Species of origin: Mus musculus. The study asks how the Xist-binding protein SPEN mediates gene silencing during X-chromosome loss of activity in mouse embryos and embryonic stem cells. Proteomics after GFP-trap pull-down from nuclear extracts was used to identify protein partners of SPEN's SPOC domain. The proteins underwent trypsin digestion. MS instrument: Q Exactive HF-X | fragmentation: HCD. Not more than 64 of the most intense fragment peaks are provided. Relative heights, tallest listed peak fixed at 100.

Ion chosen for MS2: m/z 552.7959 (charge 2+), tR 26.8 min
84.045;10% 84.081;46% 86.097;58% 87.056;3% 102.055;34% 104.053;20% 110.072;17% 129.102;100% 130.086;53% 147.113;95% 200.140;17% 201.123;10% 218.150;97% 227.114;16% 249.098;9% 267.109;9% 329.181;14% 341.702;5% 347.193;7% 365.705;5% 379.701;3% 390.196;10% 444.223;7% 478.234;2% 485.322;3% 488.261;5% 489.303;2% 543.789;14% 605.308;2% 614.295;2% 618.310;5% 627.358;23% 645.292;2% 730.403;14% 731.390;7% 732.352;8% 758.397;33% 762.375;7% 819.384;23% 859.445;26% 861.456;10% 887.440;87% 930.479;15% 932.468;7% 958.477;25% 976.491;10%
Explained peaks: 147.113 is y1 +K, 218.150 is y2 +A, 347.193 is y3 +E, 478.234 is y4 +M, 762.375 is y8, 861.456 is y9 +V, 627.358 is b7, 758.397 is b8 +M, 379.701 is b8^2, 887.440 is b9 +E, 444.223 is b9^2, 958.477 is b10 +A, 129.102 is y1-H2O, 130.086 is y1-NH3, 200.140 is y2-H2O, 201.123 is y2-NH3, 329.181 is y3-H2O, 227.114 is b2-NH3, 730.403 is a8, 859.445 is a9, 930.479 is a10, 543.789 is p-H2O^2, 84.045 is immonium E-H2O, 84.081 is immonium K-NH3, 86.097 is immonium L/I, 102.055 is immonium E, 104.053 is immonium M
Possible sequences:
#1 SRVGLGGMEAK (99%)
Error: +1.4 ppm
Share of listed intensity explained: 87%
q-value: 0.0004
Protein: Delta-1-pyrroline-5-carboxylate synthase (Aldh18a1, Q9Z110)
Protein positions: 301-311
Organism: Mus musculus
Neutral mass: 1103.577 Da